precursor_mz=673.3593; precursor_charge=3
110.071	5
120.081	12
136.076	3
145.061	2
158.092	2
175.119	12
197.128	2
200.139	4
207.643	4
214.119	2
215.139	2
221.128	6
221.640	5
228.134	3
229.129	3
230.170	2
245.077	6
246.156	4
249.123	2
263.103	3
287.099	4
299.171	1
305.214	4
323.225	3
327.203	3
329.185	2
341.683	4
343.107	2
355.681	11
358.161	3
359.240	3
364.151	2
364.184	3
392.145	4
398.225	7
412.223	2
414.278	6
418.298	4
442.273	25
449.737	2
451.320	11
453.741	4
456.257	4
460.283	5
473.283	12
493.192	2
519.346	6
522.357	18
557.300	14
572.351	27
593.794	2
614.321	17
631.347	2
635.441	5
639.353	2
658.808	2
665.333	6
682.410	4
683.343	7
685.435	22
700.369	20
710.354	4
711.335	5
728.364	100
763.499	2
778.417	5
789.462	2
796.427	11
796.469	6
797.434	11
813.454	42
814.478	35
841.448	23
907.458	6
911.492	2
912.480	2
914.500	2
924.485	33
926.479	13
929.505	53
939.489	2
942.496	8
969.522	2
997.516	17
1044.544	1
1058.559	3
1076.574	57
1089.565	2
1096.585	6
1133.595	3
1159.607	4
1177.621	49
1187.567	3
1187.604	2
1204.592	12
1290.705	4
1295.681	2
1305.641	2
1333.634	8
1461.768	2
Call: (+304.21)-HN(+0.98)GNITFDEIVNIAR, very strong, 99%
PTMs: a TMTpro tag on the N-terminus and deamidation on N2
Molecular formula: C82[13C]7H141N23[15N]2O28
Calculated monoisotopic mass: 2017.0553 Da
Precursor mass error: +0.4 ppm
Bonds covered: 14 of 14
Neutral mass: 2017.056 Da
Order taken from the database: none
Fragment ions: 175.119 (y1), 246.156 (y2), 359.240 (y3), 473.283 (y4), 572.351 (y5), 685.435 (y6), 814.478 (y7), 929.505 (y8), 1076.574 (y9), 1177.621 (y10), 1290.705 (y11), 1461.768 (y13), 442.273 (b1), 221.640 (b1^2), 557.300 (b2), 614.321 (b3), 728.364 (b4), 841.448 (b5), 942.496 (b6), 1089.565 (b7), 1204.592 (b8), 1333.634 (b9), 158.092 (y1-17), 229.129 (y2-17), 456.257 (y4-17), 796.469 (y7-18), 911.492 (y8-18), 912.480 (y8-17), 1058.559 (y9-18), 1159.607 (y10-18), 710.354 (b4-18), 711.335 (b4-17), 355.681 (b4-18^2), 412.223 (b5-18^2), 924.485 (b6-18), 1187.567 (b8-17), 593.794 (b8-18^2), 658.808 (b9-17^2), 414.278 (a1), 700.369 (a4), 813.454 (a5), 914.500 (a6), 1305.641 (a9), 197.128 (internal IT-18), 200.139 (internal NI-28), 214.119 (internal VN), 215.139 (internal IT), 221.128 (internal TF-28), 228.134 (internal NI), 245.077 (internal DE), 249.123 (internal TF), 263.103 (internal FD), 287.099 (internal N(+0.98)GN), 299.171 (internal NIA), 327.203 (internal IVN), 358.161 (internal DEI), 364.151 (internal TFD), 392.145 (internal FDE), 493.192 (internal TFDE), 110.071 (H immonium), 120.081 (F immonium), 305.214 (intact tag)

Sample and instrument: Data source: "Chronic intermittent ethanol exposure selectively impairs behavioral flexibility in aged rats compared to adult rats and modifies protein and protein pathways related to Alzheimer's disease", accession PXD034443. The sample is from Rattus norvegicus. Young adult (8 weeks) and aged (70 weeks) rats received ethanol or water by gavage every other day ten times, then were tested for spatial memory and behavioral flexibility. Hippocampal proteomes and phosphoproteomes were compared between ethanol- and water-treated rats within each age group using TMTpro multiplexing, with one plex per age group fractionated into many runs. Sample details: material: hippocampus; time: young adult (8 weeks old at start); tmt mix: ethanol gavage and water gavage rats; fraction: 22. Digestion enzyme: trypsin. Source instrument: Q Exactive HF.